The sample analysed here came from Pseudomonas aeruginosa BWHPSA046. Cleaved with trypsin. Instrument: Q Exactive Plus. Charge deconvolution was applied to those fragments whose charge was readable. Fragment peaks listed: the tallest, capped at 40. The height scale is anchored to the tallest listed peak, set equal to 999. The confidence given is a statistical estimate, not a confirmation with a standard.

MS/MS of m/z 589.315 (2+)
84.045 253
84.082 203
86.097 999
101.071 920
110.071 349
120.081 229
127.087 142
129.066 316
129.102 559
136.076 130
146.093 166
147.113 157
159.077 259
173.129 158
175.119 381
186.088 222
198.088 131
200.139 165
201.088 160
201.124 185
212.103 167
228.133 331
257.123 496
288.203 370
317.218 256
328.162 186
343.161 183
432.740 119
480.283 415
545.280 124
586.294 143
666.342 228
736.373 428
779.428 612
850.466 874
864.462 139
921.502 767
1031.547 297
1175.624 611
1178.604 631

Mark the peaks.
y1 at 147.113 | y3 at 317.218 | y4 at 480.283 | y5 at 666.342 | y6 at 779.428 | y7 at 850.466 | y8 at 921.502 | b2 at 129.066 | b3 at 257.123 | b4 at 328.162 | y1-H2O at 129.102 | y9-H2O at 1031.547 | y10-NH3^2+ at 545.280 | a2 at 101.071 | GQ internal at 186.088 | Imm-Q-NH3 at 84.045 | Imm-K-NH3 at 84.082 | Imm-L/I at 86.097 | Imm-Y at 136.076

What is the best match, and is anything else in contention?
AGQAALE[+57.0215]YGLK
Certainty: fairly high

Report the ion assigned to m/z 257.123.
m/z 257.123 corresponds to b3, i.e. the first 3 residues (AGQ), charge 1+.

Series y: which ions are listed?
y1, y3, y4, y5, y6, y7 and y8.